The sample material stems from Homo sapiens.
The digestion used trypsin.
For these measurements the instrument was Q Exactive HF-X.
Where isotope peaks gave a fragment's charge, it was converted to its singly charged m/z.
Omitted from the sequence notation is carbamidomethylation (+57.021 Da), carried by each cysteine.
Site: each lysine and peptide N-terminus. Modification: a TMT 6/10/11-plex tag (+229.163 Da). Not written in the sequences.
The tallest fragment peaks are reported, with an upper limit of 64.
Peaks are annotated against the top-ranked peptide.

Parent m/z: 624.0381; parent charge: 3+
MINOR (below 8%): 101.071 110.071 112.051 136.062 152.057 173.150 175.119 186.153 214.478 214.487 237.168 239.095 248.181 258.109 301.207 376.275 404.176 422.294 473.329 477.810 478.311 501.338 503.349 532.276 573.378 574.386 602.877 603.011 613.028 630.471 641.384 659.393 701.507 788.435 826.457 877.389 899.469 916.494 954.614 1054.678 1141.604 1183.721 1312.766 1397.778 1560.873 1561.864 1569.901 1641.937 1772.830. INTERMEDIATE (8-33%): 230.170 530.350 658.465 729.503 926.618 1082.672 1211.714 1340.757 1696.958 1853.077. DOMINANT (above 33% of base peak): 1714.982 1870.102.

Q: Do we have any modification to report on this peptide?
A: No, there is none to report.

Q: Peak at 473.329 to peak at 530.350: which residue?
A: It works out to 57.021, which fits glycine (G) (residue mass 57.021).

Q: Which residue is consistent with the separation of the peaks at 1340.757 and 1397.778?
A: Gap of 57.021 observed, consistent with residue mass 57.021 for glycine (G).

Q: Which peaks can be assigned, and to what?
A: 376.275 (y1+); 473.329 (y2+); 237.168 (y2++); 530.350 (y3+); 659.393 (y4+); 788.435 (y5+); 916.494 (y6+); 1141.604 (y8+); 1569.901 (y10+); 301.207 (b1+); 658.465 (b2+); 729.503 (b3+); 954.614 (b5+); 477.810 (b5++); 1082.672 (b6+); 1211.714 (b7+); 1340.757 (b8+); 1397.778 (b9+); 641.384 (y4-H2O+); 899.469 (y6-NH3+); 630.471 (a2+); 701.507 (a3+); 926.618 (a5+); 1054.678 (a6+); 1183.721 (a7+); 1312.766 (a8+); 1870.102 (prec+); 101.071 (Imm-Q); 230.170 (cleaved tag); 478.311 (b5++ isotope)

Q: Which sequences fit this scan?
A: AKAPQQEEGPK
Certainty: 99%